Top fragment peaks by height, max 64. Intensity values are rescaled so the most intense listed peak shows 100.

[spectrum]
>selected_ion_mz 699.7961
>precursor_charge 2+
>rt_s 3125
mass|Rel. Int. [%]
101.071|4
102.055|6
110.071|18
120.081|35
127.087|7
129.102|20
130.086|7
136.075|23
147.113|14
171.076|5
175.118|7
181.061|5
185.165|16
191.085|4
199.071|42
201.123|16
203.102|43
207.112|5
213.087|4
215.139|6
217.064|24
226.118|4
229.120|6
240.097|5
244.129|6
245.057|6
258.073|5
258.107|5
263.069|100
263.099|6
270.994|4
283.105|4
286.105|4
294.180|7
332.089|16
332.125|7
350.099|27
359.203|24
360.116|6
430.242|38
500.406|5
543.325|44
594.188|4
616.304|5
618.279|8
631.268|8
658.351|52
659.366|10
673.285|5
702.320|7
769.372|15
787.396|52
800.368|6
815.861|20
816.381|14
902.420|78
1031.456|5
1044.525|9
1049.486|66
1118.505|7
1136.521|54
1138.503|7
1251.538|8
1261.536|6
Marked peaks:
203.102 → y2 +PS
359.203 → y3 +R
430.242 → y4 +A
543.325 → y5 +L
658.351 → y6 +D
787.396 → y7 +E
902.420 → y8 +D
1049.486 → y9 +F
1136.521 → y10 +S
1251.538 → y11 +D
263.069 → b2 +M(+15.99)D
350.099 → b3 +S
1118.505 → y10-H2O
199.071 → b2-CH4SO
245.057 → b2-H2O
286.105 → b3-CH4SO
332.089 → b3-H2O
594.188 → b5-H2O
201.123 → internal-DL-CO
229.120 → internal-DL
102.055 → imm(E)
120.081 → imm(F)
Hits: {"M(+15.99)DSFDEDLARPS": 0.99}
Mods: oxidation on M1 | Theoretical neutral mass: 1397.5769 Da | Precursor mass error: +0.5 ppm | Explained intensity: 67% | Bond coverage: 10 of 11 | Source protein: Thyroid hormone receptor-associated protein 3 (THRAP3, Q9Y2W1) | Residues: 573-584 | Organism: Homo sapiens | Order not shown by the fragments: P11-S12

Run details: Derived from Homo sapiens. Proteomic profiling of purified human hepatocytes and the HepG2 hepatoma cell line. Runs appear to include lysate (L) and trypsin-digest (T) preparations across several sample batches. Conditions of this sample: method: Q Exactive, LC-MS/MS. The data were collected using HCD fragmentation.